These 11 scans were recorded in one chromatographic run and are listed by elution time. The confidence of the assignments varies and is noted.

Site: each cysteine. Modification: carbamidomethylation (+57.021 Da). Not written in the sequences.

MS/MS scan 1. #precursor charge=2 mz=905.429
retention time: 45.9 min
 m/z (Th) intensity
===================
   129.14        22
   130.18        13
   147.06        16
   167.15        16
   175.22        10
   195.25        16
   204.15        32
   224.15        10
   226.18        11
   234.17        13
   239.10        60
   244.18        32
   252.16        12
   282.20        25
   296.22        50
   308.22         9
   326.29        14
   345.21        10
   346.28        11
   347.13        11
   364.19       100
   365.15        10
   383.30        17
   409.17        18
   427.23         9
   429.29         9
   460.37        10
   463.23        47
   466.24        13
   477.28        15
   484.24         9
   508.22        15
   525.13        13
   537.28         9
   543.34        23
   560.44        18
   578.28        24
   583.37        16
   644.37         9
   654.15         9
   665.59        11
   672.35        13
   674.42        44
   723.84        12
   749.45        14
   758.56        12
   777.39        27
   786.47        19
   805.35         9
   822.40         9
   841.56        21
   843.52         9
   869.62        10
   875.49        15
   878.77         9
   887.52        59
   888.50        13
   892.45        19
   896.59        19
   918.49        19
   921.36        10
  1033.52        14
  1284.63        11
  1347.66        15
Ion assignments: nothing assigned
Peptide matches: no peptide assigned

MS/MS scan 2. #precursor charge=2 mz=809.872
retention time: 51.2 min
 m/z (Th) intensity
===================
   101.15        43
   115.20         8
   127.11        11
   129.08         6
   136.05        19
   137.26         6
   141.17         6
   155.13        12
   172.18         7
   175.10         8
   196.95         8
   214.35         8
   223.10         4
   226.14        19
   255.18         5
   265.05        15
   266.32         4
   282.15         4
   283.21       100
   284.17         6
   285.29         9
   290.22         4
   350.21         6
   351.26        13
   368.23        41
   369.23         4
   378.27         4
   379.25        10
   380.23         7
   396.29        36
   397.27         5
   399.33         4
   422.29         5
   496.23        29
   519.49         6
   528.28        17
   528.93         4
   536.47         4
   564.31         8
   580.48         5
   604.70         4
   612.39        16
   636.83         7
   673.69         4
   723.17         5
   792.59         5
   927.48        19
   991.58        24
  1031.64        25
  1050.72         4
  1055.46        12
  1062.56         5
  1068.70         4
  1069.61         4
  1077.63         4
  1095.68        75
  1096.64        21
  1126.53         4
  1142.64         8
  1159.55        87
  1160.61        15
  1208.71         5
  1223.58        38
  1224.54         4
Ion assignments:
283.21	b3
368.23	a4
1223.58	y10
396.29	b4
528.28	y8++
612.39	y10++
265.05	b3-H2O
1055.46	y8
155.13	b2
127.11	a2
379.25	b4-NH3
564.31	b6
175.10	y1
397.27	b4 isotope
255.18	a3
1224.54	y10 isotope
536.47	a6
290.22	y2
1126.53	y9
378.27	b4-H2O
Peptide matches:
1. GPQLPAPNM(ox)LM(diox)MDR [40%]
2. GPQLPAPNM(diox)LMM(ox)DR [35%]
3. GPQLPAPNMLM(diox)M(ox)DR [15%]
Positional isomers that this scan does not fully resolve.

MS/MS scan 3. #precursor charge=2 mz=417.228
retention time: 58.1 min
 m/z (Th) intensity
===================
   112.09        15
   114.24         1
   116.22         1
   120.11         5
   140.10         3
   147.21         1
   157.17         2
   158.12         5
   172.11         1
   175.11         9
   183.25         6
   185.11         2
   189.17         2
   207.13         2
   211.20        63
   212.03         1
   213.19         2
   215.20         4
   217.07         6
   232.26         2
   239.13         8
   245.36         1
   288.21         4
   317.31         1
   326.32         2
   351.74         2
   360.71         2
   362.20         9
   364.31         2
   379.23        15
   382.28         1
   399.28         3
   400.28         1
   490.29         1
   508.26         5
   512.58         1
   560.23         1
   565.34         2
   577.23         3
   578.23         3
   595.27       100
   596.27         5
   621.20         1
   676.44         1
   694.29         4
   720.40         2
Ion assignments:
595.27	y5
211.20	a2
379.23	y3
112.09	a1
175.11	y1
362.20	y3-NH3
239.13	b2
508.26	y4
120.11	imm. F
596.27	y5 isotope
158.12	y1-NH3
215.20	y2-NH3
694.29	y6
578.23	y5-NH3
577.23	y5-H2O
140.10	b1
232.26	y2
Peptide matches:
1. (+26)-IVSEFGR [85%]
Mods: an acetaldehyde adduct on the N-terminus
Bond coverage: 6 of 6

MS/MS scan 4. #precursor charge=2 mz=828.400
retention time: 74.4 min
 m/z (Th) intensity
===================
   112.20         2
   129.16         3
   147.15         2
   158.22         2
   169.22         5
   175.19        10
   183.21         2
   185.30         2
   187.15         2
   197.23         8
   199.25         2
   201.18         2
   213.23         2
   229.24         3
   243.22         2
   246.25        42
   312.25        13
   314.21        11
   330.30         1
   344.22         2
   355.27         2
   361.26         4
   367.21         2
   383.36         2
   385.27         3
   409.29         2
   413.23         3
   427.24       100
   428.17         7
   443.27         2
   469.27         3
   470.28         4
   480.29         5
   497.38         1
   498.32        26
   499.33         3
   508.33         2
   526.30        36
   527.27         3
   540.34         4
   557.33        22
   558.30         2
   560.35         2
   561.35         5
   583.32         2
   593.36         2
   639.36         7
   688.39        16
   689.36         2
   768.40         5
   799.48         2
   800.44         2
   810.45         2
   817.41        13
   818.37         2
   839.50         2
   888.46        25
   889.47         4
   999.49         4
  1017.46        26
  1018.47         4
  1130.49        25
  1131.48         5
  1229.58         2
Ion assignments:
427.24	b4
246.25	y2
526.30	b5
1017.46	y9
498.32	a5
888.46	y8
1130.49	y10
557.33	y5
688.39	y6
312.25	b3
817.41	y7
175.19	y1
197.23	b2
639.36	b6
428.17	b4 isotope
169.22	a2
1131.48	y10 isotope
768.40	b7
540.34	y5-NH3
1018.47	y9 isotope
361.26	y3
999.49	y9-H2O
889.47	y8 isotope
229.24	y2-NH3
527.27	b5 isotope
443.27	y4-NH3
344.22	y3-NH3
1229.58	y11
112.20	a1
508.33	b5-H2O
799.48	y7-H2O
689.36	y6 isotope
818.37	y7 isotope
839.50	b8
558.30	y5 isotope
Peptide matches:
1. (+26)-LGDDVLEAEMPVDAR [90%]
Mods: an acetaldehyde adduct on the N-terminus
Bond coverage: 12 of 14

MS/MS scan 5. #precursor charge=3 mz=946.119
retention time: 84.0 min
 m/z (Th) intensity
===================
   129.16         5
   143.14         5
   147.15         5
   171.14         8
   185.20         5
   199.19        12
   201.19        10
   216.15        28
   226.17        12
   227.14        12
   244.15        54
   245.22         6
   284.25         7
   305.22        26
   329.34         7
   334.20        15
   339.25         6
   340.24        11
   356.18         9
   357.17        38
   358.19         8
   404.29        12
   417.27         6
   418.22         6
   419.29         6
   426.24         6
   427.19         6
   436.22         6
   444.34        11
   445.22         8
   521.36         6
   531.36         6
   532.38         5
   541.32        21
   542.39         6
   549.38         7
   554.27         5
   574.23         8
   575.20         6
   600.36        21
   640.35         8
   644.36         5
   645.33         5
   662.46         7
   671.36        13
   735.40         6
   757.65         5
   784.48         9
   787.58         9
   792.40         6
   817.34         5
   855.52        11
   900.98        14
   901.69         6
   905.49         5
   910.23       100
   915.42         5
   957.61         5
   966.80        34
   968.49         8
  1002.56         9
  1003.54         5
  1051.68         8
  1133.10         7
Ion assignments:
910.23	y16++
244.15	b2
357.17	b3
966.80	y17++
216.15	a2
305.22	y3
541.32	y5
900.98	y16-H2O++
227.14	b2-NH3
226.17	b2-H2O
404.29	y4
444.34	b4
340.24	b3-NH3
201.19	y2-NH3
787.58	y7 or b13-H2O++
1002.56	y9
1051.68	y19++
640.35	y6
358.19	b3 isotope
1133.10	y20++
735.40	b6
426.24	b4-H2O
339.25	b3-H2O
542.39	y5 isotope
792.40	b7
554.27	b5-H2O
915.42	y8
905.49	b8
147.15	y1
129.16	y1-H2O
1003.54	y9 isotope
Peptide matches:
1. NELSQYGILPEEW(diox)GGESQFVHVSAK [80%]

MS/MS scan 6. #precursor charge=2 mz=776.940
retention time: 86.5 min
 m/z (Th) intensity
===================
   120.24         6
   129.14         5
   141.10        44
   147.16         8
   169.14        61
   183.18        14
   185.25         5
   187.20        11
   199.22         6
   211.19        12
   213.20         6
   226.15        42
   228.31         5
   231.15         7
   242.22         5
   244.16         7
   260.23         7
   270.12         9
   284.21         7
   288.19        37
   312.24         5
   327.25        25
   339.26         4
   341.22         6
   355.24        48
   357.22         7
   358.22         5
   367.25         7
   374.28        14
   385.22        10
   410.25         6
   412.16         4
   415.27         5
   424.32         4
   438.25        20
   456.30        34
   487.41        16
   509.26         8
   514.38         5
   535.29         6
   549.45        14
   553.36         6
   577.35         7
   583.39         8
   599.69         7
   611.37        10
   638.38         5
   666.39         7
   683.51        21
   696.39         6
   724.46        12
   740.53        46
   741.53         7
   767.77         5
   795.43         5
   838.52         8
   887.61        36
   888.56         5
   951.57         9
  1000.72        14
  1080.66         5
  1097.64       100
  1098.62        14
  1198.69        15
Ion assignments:
1097.64	y10
169.14	b2
355.24	b4
740.53	y7
141.10	a2
226.15	b3
887.61	y8
456.30	b5
327.25	a4
683.51	y6
438.25	b5-H2O
487.41	y4
1198.69	y11
549.45	y10++
374.28	y3
1098.62	y10 isotope
1000.72	y9
147.16	y1
357.22	y3-NH3
741.53	y7 isotope
260.23	y2
666.39	b7
120.24	imm. F
553.36	b6
535.29	b6-H2O
129.14	y1-H2O
242.22	y2-H2O
888.56	y8 isotope
795.43	b8-H2O
638.38	a7
1080.66	y10-NH3
Peptide matches:
1. (+26)-AAGETPLFGPVLNIK [85%]
Mods: an acetaldehyde adduct on the N-terminus
Bond coverage: 12 of 14

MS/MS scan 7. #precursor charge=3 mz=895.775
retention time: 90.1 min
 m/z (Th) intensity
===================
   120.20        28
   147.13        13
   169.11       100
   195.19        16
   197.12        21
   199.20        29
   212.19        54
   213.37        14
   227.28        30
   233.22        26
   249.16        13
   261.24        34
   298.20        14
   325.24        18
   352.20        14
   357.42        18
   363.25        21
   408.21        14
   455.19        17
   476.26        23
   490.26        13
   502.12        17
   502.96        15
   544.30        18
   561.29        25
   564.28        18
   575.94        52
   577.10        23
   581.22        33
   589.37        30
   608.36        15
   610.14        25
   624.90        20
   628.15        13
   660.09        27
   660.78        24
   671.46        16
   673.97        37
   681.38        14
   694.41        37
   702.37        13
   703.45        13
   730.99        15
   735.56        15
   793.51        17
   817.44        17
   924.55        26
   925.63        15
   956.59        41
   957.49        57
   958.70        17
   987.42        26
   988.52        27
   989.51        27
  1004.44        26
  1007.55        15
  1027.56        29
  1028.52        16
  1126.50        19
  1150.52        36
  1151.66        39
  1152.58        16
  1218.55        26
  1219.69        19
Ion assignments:
694.41	y5
261.24	b2
581.22	y4
589.37	b5
120.20	imm. F
989.51	y8-H2O
1218.55	y10
233.22	a2
610.14	y10++
561.29	y9++ or a5
476.26	b4
363.25	y3
1219.69	y10 isotope
564.28	y4-NH3
793.51	y6
1007.55	y8
147.13	y1
Peptide matches:
1. FLNTLYTM(ox)GPSPEPNITVLW(diox)SEK [90%]
Mods: oxidation on M8 and dioxidation on W20
Bond coverage: 10 of 22

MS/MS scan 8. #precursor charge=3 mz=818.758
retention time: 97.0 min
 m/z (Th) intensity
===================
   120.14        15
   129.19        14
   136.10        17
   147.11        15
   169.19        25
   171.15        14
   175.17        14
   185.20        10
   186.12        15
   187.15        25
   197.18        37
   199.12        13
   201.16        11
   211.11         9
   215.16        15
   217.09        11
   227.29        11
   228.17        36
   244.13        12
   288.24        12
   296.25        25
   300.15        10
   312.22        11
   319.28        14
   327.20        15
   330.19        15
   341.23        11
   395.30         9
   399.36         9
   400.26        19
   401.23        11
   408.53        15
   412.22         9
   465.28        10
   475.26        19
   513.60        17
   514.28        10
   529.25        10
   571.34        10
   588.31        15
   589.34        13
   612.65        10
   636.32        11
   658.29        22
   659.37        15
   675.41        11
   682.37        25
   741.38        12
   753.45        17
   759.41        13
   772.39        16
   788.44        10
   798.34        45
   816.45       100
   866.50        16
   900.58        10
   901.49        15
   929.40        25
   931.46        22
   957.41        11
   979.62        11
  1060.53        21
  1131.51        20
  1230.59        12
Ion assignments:
816.45	y7
798.34	b7-H2O
228.17	y2-H2O
929.40	b8
931.46	y8
658.29	b5
1060.53	y9
1131.51	y10
400.26	b3
753.45	b14-H2O++
588.31	y5-H2O
327.20	y3-H2O
901.49	a8
175.17	y1
759.41	b6
741.38	b6-H2O
1230.59	y11
529.25	b4
Peptide matches:
1. (+26)-LLM(ox)EETGIPVVVAEDPLTCVAR [85%]
Mods: an acetaldehyde adduct on the N-terminus and oxidation on M3
Bond coverage: 11 of 21

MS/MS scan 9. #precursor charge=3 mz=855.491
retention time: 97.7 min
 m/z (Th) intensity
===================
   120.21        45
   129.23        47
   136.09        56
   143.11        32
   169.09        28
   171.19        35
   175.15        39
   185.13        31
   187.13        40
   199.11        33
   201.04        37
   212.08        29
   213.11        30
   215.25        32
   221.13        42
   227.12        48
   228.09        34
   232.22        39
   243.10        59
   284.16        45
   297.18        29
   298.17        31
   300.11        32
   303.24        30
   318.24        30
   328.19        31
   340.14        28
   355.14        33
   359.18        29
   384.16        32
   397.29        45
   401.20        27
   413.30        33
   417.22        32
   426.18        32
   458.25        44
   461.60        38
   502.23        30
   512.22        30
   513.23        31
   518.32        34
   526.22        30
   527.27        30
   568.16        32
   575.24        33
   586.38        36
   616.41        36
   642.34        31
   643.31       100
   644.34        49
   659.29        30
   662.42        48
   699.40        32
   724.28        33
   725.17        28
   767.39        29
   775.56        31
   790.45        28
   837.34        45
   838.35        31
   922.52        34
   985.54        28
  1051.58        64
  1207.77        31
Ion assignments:
243.10	a3
458.25	y4
175.15	y1
586.38	y6
518.32	b10++
922.52	b9
143.11	b2
699.40	y7
790.45	b16++
401.20	y3
Peptide matches:
1. AAQRPLTIALVAGETSGDILGAGLIR via the M+1 peak [90%]
Mods: none
Bond coverage: 9 of 25

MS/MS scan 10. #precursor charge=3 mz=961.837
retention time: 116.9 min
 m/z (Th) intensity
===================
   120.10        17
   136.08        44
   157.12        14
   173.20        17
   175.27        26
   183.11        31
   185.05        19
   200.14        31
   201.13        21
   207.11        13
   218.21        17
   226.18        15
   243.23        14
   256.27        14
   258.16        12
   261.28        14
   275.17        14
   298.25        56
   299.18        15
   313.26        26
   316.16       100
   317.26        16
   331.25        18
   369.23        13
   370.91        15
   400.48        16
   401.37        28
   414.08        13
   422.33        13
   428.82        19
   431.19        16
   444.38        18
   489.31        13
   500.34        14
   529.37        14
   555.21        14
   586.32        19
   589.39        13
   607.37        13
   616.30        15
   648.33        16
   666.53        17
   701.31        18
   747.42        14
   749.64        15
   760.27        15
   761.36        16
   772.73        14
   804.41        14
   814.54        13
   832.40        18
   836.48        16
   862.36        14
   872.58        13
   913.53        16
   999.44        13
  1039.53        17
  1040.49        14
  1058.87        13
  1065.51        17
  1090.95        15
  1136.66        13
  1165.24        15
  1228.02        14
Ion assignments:
316.16	b3
298.25	b3-H2O or b6-H2O++
136.08	imm. Y
200.14	y2-H2O
183.11	b2-H2O
313.26	y3-H2O
586.32	y6
331.25	y3
701.31	y7
444.38	y4
218.21	y2
173.20	a2
814.54	y8
258.16	y5++
Peptide matches:
1. LSDLPSAWSVAHYVELNGELDAALLAK via the M+1 peak [98%]
Mods: none
Bond coverage: 8 of 26

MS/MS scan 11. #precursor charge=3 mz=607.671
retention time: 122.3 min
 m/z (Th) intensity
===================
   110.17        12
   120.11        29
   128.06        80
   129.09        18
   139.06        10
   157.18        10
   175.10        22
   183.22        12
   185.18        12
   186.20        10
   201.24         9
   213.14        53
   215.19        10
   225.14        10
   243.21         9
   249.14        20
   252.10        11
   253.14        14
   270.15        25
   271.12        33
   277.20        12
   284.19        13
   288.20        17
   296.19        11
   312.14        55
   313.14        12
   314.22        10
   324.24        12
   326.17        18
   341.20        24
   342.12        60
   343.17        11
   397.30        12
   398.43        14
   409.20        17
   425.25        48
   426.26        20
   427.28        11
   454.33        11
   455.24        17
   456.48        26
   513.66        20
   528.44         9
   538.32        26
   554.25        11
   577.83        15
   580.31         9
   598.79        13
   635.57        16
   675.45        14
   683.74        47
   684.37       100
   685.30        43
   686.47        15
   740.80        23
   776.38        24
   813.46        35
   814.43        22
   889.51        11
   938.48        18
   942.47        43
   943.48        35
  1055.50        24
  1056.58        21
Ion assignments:
684.37	y11++
342.12	b3
213.14	y3++
425.25	y3
942.47	y7
813.46	y6
271.12	b2
120.11	imm. F
538.32	y4
270.15	y2-H2O or y4++
1055.50	y8
776.38	y13++
814.43	y6 isotope
175.10	y1
288.20	y2
455.24	b4
635.57	y10++
577.83	y9++
253.14	b2-H2O
110.17	imm. H
157.18	b1 or y1-H2O
528.44	y8++
243.21	a2
Peptide matches:
1. (carb)-LNALPDVLEQFIHLR [90%]
Mods: carbamylation on the N-terminus
Bond coverage: 12 of 14

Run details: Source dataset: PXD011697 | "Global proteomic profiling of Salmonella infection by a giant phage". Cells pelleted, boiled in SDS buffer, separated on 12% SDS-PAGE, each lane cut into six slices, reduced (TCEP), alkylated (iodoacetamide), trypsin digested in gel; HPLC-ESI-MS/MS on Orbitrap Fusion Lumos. Sample details: organism: Salmonella enterica serovar Typhimurium; material: cells; medium: M9CA medium with glucose. Proteolysis was carried out with trypsin. Instrument of acquisition: Orbitrap Fusion Lumos. Fragment tolerance: 0.5 m/z.